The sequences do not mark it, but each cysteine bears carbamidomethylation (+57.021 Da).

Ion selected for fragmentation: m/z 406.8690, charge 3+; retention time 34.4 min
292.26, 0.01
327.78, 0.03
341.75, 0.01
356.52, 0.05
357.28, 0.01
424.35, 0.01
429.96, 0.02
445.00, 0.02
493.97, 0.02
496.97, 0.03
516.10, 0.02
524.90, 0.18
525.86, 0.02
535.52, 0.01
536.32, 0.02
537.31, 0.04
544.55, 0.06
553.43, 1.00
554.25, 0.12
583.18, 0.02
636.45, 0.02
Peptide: IGCDHVINYK, 99%
Elemental formula: C53H83N15O16S; Theoretical neutral mass: 1217.5863 Da; Explained intensity: 73%; Backbone bonds with an ion: 5 of 9; Residues the ladder does not order: D4-H5, I7-K10
Marked peaks: 445.00 -> y7^2; 524.90 -> y8^2; 537.31 -> y4; 553.43 -> y9^2; 636.45 -> y5

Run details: For digestion, trypsin was used. Instrument used: LTQ Orbitrap Velos. Fragmentation used: CID. Low-resolution MS/MS; allow 0.5 m/z on fragment masses.